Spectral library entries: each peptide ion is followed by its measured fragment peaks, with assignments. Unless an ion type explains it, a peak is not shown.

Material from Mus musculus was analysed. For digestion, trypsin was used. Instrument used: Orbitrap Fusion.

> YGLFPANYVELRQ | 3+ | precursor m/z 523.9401
120.0811 : 14 immonium F;
136.0760 : 100 immonium Y;
141.1024 : 10 internal-PA-CO;
147.0768 : 6 y1+;
169.0975 : 14 internal-PA;
221.0926 : 21 b2+;
283.1413 : 21 internal-PAN;
286.1519 : 15 y2-NH3+;
303.1786 : 8 y2+;
316.1649 : 6 b3-H2O+;
334.1774 : 26 b3+;
399.2364 : 14 y3-NH3+;
416.2633 : 34 y3+;
446.2064 : 10 internal-PANY;
453.2508 : 6 a4+;
481.2459 : 5 b4+;
498.3059 : 6 internal-VELR;
527.2958 : 7 y4-H2O+;
545.3062 : 55 y4+;
644.3746 : 30 y5+;
746.3544 : 7 b7-NH3+;
807.4392 : 10 y6+;
921.4805 : 7 y7+;
975.4911 : 5 y8-NH3+
How sure: 99%

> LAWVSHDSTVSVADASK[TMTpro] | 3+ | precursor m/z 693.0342
157.1338 : 18 a2+;
159.0767 : 13 internal-AS;
159.0919 : 54 immonium W;
159.1130 : 29 internal-VS-CO;
185.1288 : 17 b2+;
187.0717 : 12 internal-AD;
187.1081 : 15 internal-VS;
225.0988 : 11 internal-SH;
253.0939 : 8 internal-HD;
305.2151 : 10 intact tag;
340.1261 : 21 internal-SHD;
371.2087 : 12 b3+;
439.1952 : 6 internal-VSHD;
451.3214 : 67 y1+;
538.3536 : 100 y2+;
583.2885 : 6 b11-H2O++;
609.3909 : 42 y3+;
724.4182 : 40 y4+;
795.4556 : 25 y5+;
809.3970 : 19 b7+;
896.4282 : 12 b8+;
979.4659 : 24 b9-H2O+;
997.4767 : 17 b9+;
1078.5341 : 14 b10-H2O+;
1096.5448 : 6 b10+;
1165.5670 : 39 b11-H2O+;
1183.5750 : 8 b11+
How sure: 99%

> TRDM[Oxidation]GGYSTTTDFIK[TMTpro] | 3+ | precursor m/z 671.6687
120.0810 : 29 immonium F;
136.0760 : 22 immonium Y;
305.2162 : 7 intact tag;
373.1838 : 6 b3+;
451.3215 : 100 y1+;
564.4060 : 32 y2+;
634.2637 : 11 b6+;
711.4735 : 9 y3+;
769.3352 : 7 a7+;
797.3275 : 31 b7+;
820.3589 : 5 b8-CH4SO+;
826.5043 : 6 y4+;
884.3580 : 17 b8+;
967.3990 : 8 b9-H2O+;
1238.5316 : 17 b12-CH4SO+;
1302.5276 : 11 b12+
How sure: 99%

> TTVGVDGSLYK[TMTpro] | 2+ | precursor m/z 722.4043
157.0977 : 27 internal-VG;
173.1291 : 13 internal-TV-CO;
175.1083 : 27 a2+;
185.0927 : 59 b2-H2O+;
201.1241 : 12 internal-TV;
203.1033 : 44 b2+;
215.1034 : 6 internal-VD;
240.1351 : 16 internal-TVG-H2O;
242.0780 : 7 internal-DGS-H2O;
256.1665 : 7 internal-VGV;
258.1458 : 16 internal-TVG;
260.0887 : 10 internal-DGS;
272.1252 : 13 internal-GVD;
284.1616 : 26 b3-H2O+;
305.2157 : 14 intact tag;
341.1833 : 23 b4-H2O+;
359.1939 : 22 b4+;
371.1940 : 16 internal-VGVD;
451.3217 : 96 y1+;
614.3853 : 100 y2+;
727.4696 : 34 y3+;
814.5013 : 14 y4+;
871.5229 : 33 y5+;
968.5407 : 7 y6-H2O+;
986.5502 : 37 y6+;
1142.6400 : 11 y8+
How sure: 99%